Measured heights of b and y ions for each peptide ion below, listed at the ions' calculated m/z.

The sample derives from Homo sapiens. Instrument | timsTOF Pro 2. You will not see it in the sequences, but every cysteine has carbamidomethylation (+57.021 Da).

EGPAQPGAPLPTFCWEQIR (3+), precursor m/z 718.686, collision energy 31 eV
{483.220, 560} <b5>
{545.304, 989} <y4>
{618.795, 999} <y9++>
{708.331, 673} <b8>
{731.383, 724} <y5>
{836.419, 958} <y14++>
{918.468, 449} <b10>
{1038.483, 347} <y7>
{1116.568, 989} <b12>

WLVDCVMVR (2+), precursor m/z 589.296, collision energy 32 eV
{405.228, 999} <y3>
{504.296, 856} <y4>
{514.266, 349} <b4>
{664.327, 248} <y5>
{779.354, 470} <y6>
{878.422, 502} <y7>
{991.506, 285} <y8>

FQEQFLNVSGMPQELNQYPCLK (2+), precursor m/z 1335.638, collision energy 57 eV
{517.280, 999} <y4>
{533.235, 572} <b4>
{680.304, 452} <b5>
{680.344, 452} <y5>
{793.388, 388} <b6>
{907.431, 338} <b7>
{1006.499, 393} <b8>
{1093.531, 214} <b9>
{1150.553, 249} <b10>
{1281.593, 199} <b11>
{1378.646, 234} <b12>
{1389.683, 298} <y11>

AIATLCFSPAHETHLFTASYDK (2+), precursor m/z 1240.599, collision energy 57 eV
{684.320, 999} <y6>
{831.388, 595} <y7>
{864.428, 609} <b8>
{1081.531, 431} <y9>
{1448.680, 568} <y12>

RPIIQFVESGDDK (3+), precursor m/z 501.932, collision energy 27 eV
{367.245, 943} <b3>
{377.167, 586} <y3>
{378.232, 662} <b6++>
{434.188, 673} <y4>
{480.329, 428} <b4>
{521.220, 999} <y5>
{608.388, 652} <b5>
{650.263, 556} <y6>
{749.331, 382} <y7>
{755.456, 357} <b6>
{854.525, 423} <b7>
{896.400, 112} <y8>
{1250.626, 46} <y11>

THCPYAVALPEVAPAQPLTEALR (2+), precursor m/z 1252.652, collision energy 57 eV
{399.145, 999} <b3>
{488.283, 796} <y4>
{589.330, 731} <y5>
{730.298, 569} <b6>
{799.467, 406} <y7>
{829.366, 894} <b7>
{1013.487, 73} <b9>
{1095.616, 641} <y10>
{1166.653, 447} <y11>
{1491.817, 512} <y14>

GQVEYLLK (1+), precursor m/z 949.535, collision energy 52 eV
{260.197, 577} <y2>
{373.281, 941} <y3>
{414.198, 711} <b4>
{536.344, 685} <y4>
{577.262, 922} <b5>
{665.387, 512} <y5>
{690.346, 999} <b6>
{764.455, 890} <y6>
{803.430, 128} <b7>

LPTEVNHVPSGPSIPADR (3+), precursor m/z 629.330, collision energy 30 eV
{396.206, 625} <b7++>
{441.234, 477} <b4>
{445.740, 551} <b8++>
{458.236, 896} <y4>
{494.267, 438} <b9++>
{498.759, 989} <y10++>
{548.293, 640} <y11++>
{571.320, 753} <y5>
{654.346, 261} <b6>
{658.352, 409} <y6>
{673.844, 359} <y13++>
{755.405, 448} <y7>
{763.404, 537} <b15++>
{791.405, 143} <b7>
{812.426, 389} <y8>
{838.424, 423} <y16++>
{886.950, 305} <y17++>
{890.473, 300} <b8>
{899.458, 340} <y9>
{996.511, 999} <y10>

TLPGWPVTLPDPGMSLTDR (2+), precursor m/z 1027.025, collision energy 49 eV
{290.146, 159} <y2>
{369.213, 198} <b4>
{391.194, 228} <y3>
{504.278, 89} <y4>
{555.293, 580} <b5>
{591.310, 182} <y5>
{652.345, 148} <b6>
{751.414, 349} <b7>
{779.372, 204} <y7>
{852.461, 184} <b8>
{876.424, 999} <y8>
{965.545, 106} <b9>
{991.451, 159} <y9>
{1088.504, 465} <y10>
{1177.625, 17} <b11>
{1201.588, 104} <y11>
{1302.636, 104} <y12>
{1401.704, 111} <y13>
{1498.757, 232} <y14>

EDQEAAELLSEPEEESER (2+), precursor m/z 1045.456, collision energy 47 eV
{373.135, 826} <b3>
{391.194, 365} <y3>
{502.178, 533} <b4>
{520.236, 552} <y4>
{573.215, 413} <b5>
{644.252, 110} <b6>
{649.279, 384} <y5>
{773.295, 394} <b7>
{778.321, 303} <y6>
{875.374, 999} <y7>
{886.379, 245} <b8>
{999.463, 500} <b9>
{1004.417, 466} <y8>
{1086.495, 495} <b10>
{1091.449, 562} <y9>
{1204.533, 423} <y10>
{1317.617, 240} <y11>
{1446.659, 43} <y12>
{1588.734, 259} <y14>

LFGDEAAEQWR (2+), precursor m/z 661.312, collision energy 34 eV
{433.208, 871} <b4>
{489.257, 926} <y3>
{618.299, 376} <y4>
{633.288, 733} <b6>
{689.337, 92} <y5>
{760.374, 770} <y6>
{889.416, 999} <y7>
{1004.443, 742} <y8>
{1061.465, 541} <y9>
{1208.533, 852} <y10>

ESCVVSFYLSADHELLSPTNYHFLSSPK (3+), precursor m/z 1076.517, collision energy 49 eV
{377.113, 613} <b3>
{575.249, 538} <b5>
{662.281, 356} <b6>
{678.382, 681} <y6>
{978.504, 651} <y8>
{1068.501, 545} <b19++>
{1128.568, 999} <y20++>
{1327.150, 726} <y23++>
{1377.680, 560} <y12>